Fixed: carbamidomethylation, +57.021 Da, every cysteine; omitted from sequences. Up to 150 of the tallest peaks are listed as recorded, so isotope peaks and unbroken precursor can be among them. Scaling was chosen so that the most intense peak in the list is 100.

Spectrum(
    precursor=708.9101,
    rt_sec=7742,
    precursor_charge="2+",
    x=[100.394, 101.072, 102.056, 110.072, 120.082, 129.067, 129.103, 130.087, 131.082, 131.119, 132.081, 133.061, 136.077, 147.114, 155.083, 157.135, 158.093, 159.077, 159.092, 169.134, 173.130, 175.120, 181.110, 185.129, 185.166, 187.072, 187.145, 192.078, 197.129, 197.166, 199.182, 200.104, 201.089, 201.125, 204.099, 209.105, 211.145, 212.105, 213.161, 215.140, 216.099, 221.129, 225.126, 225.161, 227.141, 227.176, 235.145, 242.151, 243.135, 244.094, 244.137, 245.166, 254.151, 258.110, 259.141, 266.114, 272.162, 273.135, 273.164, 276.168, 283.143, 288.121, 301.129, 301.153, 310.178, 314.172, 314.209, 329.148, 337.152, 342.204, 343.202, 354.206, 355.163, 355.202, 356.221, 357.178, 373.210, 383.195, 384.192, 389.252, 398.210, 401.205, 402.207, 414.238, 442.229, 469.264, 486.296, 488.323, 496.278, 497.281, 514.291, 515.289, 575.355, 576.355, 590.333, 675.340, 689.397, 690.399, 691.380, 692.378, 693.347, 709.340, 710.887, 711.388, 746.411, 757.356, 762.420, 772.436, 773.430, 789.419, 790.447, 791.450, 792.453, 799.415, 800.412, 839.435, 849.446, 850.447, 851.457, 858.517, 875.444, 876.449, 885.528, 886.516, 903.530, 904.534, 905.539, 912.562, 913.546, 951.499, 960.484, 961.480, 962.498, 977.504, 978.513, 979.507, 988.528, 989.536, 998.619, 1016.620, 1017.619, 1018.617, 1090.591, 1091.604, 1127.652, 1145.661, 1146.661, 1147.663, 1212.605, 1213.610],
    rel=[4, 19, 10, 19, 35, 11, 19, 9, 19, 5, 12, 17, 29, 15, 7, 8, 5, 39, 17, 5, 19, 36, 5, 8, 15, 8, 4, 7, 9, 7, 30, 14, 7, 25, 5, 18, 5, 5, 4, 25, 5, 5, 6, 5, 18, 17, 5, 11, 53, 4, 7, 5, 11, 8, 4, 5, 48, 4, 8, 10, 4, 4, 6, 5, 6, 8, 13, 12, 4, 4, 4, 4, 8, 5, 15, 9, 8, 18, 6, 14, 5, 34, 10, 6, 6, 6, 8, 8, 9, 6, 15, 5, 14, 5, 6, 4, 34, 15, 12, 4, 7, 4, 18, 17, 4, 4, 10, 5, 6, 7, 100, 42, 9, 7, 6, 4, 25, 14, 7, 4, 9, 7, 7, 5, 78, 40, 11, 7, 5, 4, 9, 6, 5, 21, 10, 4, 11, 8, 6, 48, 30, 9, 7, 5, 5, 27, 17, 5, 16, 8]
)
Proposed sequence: SALELLTNSVLTR (99%)
PTMs: none | Formula: C61H109N17O21 | Calculated mass: 1415.7984 Da | Precursor mass error: +5.1 ppm | Bonds covered: 11 of 12 | Protein: Trans-hexaprenyltranstransferase (CAALFM_CR00570WA, A0A1D8PRR4) | Protein positions: 496-508 | Taxon: Candida albicans | Neutral mass: 1415.806 Da
Ions assigned: 175.12 = y1, 276.17 = y2, 389.25 = y3, 488.32 = y4, 575.36 = y5, 689.40 = y6, 790.45 = y7, 903.53 = y8, 1016.62 = y9, 1145.66 = y10, 159.08 = b2, 272.16 = b3, 401.21 = b4, 514.29 = b5, 158.09 = y1-NH3, 259.14 = y2-NH3, 772.44 = y7-H2O, 885.53 = y8-H2O, 1127.65 = y10-H2O, 254.15 = b3-H2O, 383.20 = b4-H2O, 496.28 = b5-H2O, 131.08 = a2, 373.21 = a4, 486.30 = a5, 157.14 = internal AL-CO, 185.13 = internal AL, 185.17 = internal VL-CO, 187.15 = internal LT-CO, 197.13 = internal LT-H2O, 199.18 = internal LL-CO, 213.16 = internal VL, 215.14 = internal LT, 216.10 = internal TN, 225.13 = internal LE-H2O, 227.18 = internal LL, 243.14 = internal LE, 283.14 = internal NSV-H2O, 301.15 = internal NSV, 314.17 = internal ALE, 314.21 = internal VLT, 356.22 = internal LEL, 414.24 = internal NSVL, 102.06 = imm(E), 244.14 = internal LE isotope, 273.16 = b3 isotope, 402.21 = b4 isotope, 497.28 = b5-H2O isotope, 576.36 = y5 isotope, 690.40 = y6 isotope, 791.45 = y7 isotope, 792.45 = y7 2nd isotope, 904.53 = y8 isotope, 905.54 = y8 2nd isotope, 1017.62 = y9 isotope, 1018.62 = y9 2nd isotope, 1146.66 = y10 isotope, 1147.66 = y10 2nd isotope
Apparently also in the isolation window: AGAELQSATSAAVSR/2 at m/z 709.87, with 129.07 = b2, 200.10 = b3, 329.15 = b4, 442.23 = b5, 590.33 = y6, 691.38 = y7, 762.42 = y8, 849.45 = y9, 977.50 = y10, 1090.59 = y11

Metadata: The sample analysed here came from Candida albicans. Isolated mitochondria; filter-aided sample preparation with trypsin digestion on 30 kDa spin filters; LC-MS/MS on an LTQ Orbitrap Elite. Digest: trypsin. Instrument: LTQ Orbitrap Elite, HCD.